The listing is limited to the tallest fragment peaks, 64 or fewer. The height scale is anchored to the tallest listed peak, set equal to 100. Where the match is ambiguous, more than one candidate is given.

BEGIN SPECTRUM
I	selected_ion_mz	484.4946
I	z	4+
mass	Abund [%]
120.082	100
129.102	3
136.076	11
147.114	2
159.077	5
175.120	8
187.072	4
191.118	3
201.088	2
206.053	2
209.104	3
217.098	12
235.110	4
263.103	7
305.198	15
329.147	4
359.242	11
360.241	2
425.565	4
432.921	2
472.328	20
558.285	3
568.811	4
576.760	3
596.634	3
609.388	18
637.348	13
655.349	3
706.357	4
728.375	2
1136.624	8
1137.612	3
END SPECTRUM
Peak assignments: 175.120 -> y1; 359.242 -> y3; 472.328 -> y4; 609.388 -> y5; 305.198 -> y5++; 1136.624 -> y11; 568.811 -> y11++; 637.348 -> y12++; 558.285 -> y16+++; 596.634 -> y17+++; 263.103 -> b2; 728.375 -> y14-NH3++; 235.110 -> a2; 159.077 -> int(DA-CO); 187.072 -> int(DA); 201.088 -> int(AE); 209.104 -> int(AH); 329.147 -> int(AEQ); 120.082 -> imm F
Best candidate: FDAEQAHGANS(fo)GIHIALR
Est. probability: 0.35
Next best: none

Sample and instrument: The sample material stems from Arabidopsis thaliana. Sample details: strain: Col-0; genotype: wild type; material: seedlings (cotyledons); treatment: lincomycin; time: 6 days after sowing; extract: soluble protein fraction. Protein cleavage by trypsin. Instrument for these spectra: Q Exactive.